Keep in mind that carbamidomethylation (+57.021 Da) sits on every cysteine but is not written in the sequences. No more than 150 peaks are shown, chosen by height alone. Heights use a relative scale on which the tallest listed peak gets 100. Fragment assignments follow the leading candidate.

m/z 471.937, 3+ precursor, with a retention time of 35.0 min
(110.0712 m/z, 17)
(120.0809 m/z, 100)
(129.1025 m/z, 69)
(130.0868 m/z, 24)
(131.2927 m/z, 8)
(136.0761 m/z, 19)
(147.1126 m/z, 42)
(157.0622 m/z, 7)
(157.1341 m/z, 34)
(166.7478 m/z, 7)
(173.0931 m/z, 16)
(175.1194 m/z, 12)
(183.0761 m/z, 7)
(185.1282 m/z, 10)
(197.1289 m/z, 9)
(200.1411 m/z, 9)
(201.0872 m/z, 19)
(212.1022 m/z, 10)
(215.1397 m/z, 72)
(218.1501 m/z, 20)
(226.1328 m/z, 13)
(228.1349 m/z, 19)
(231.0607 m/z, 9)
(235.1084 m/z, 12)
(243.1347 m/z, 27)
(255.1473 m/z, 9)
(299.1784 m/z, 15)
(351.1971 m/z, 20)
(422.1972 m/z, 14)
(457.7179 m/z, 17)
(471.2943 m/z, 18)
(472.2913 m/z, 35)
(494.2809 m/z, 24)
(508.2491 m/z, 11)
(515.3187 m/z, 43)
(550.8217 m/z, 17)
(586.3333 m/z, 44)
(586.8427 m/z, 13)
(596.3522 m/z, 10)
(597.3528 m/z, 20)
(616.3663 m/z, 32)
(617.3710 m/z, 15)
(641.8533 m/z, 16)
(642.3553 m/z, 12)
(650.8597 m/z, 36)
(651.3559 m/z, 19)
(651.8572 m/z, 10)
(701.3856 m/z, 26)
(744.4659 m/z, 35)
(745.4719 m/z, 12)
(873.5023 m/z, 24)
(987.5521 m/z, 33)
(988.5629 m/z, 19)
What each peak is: 129.1025 -> y(1)-H2O+, 130.0868 -> y(1)-NH3+, 147.1126 -> y(1)+, 157.1341 -> int(AL-CO), 173.0931 -> int(EA-CO), 183.0761 -> int(EA-H2O), 185.1282 -> int(AL), 200.1411 -> y(2)-H2O+, 201.0872 -> int(EA), 215.1397 -> a(2)+, 218.1501 -> y(2)+, 228.1349 -> int(LN), 243.1347 -> b(2)+, 494.2809 -> y(9)++, 515.3187 -> y(5)+, 550.8217 -> y(10)++, 586.3333 -> y(11)++, 616.3663 -> y(6)+, 617.3710 -> y(6)+ isotope, 641.8533 -> y(12)-H2O++, 642.3553 -> y(12)-H2O++ isotope, 650.8597 -> y(12)++, 651.3559 -> y(12)++ isotope, 651.8572 -> y(12)++ 2nd isotope, 744.4659 -> y(7)+, 745.4719 -> y(7)+ isotope, 873.5023 -> y(8)+, 987.5521 -> y(9)+, 988.5629 -> y(9)+ isotope
Ranking:
1. IEALNEKTPSLAK | 99%
Modified residues: none | Explained intensity: 64% | Cleavages seen: 10 of 12 | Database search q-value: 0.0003 | Protein match: Spectrin alpha chain, erythrocytic 1 (SPTA1, P02549) | Protein's organism: Homo sapiens | Neutral mass: 1412.789 Da

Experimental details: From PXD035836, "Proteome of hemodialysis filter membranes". Organism of origin: Homo sapiens. Sample conditions: material: hemodialysis membrane eluate; clinical group: end stage renal disease; treatment: hemodialysis; extract: chaotropic buffer elution; time: day 5; method: Orbitrap Exploris 480 with FAIMS. Digestion enzyme: trypsin. Fragmented using HCD.